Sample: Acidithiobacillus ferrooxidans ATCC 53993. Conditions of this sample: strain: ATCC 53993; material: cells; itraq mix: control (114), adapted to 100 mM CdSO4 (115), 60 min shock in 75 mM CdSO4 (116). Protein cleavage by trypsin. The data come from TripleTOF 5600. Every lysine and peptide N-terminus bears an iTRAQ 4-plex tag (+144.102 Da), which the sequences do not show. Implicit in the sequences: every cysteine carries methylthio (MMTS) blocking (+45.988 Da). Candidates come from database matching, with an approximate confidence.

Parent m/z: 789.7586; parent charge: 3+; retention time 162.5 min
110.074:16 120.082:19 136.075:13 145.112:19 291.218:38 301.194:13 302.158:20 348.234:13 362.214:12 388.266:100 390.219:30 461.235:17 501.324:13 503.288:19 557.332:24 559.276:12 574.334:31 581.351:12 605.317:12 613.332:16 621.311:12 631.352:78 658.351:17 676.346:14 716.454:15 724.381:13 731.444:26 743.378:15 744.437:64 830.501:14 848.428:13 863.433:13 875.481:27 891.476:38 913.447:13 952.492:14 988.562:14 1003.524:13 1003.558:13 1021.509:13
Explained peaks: 291.218 is y1+ +K, 388.266 is y2+ +P, 731.444 is y5+ +TEL, 830.501 is y6+ +V, 503.288 is b4+, 574.334 is b5+ +A, 631.352 is b6+ +G, 744.437 is b7+ +L, 875.481 is b8+ +M, 988.562 is b9+ +I, 613.332 is b6-H2O+, 362.214 is a3+
Top candidate: ASSIAGLMITTEAM(ox)VTELPK, 0.95
PTMs: oxidation on M14
Elemental formula: C97[13C]6H179N23[15N]2O33S2
Share of listed intensity explained: 49%
From protein: Chaperonin GroEL (groEL, B5EN19)
Location: 507-526
Order not fixed by the main ion series: A1-I4, T10-M14, T16-L18